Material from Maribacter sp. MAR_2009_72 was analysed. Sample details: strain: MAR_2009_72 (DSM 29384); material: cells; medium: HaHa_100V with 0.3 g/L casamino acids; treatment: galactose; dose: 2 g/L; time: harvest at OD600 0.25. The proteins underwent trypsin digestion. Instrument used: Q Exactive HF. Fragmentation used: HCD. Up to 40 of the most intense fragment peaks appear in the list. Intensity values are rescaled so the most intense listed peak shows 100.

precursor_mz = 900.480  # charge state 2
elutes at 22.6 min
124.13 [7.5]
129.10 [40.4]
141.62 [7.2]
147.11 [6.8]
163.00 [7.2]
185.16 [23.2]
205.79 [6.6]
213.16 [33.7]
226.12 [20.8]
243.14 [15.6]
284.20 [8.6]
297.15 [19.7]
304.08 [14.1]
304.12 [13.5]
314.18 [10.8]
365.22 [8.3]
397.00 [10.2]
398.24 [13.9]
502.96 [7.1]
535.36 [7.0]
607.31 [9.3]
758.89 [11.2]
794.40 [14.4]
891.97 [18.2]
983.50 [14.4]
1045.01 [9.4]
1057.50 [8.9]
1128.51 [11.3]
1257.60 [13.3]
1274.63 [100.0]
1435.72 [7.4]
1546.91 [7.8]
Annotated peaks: {"y1": 147.11, "y3": 365.22, "y5": 607.31, "y8": 983.50, "y11": 1274.63, "y13^2": 758.89, "y14^2": 794.40, "b2": 213.16, "b3": 284.20, "b4": 398.24, "b13": 1435.72, "y1-18": 129.10, "y11-17": 1257.60, "a2": 185.16, "p-17^2": 891.97, "int(NK)": 243.14, "int(ANK)": 314.18}
Proposed peptide: VIANKPGHYVNNQFAK [high]
PTMs: none
Formula: C82H126N24O22
Monoisotopic mass: 1798.9479 Da
Share of listed intensity explained: 69%
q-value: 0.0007
Neutral mass: 1798.945 Da
Order not fixed by the main ion series: V1-I2, P6-H8, Y9-N11, N12-Q13, F14-A15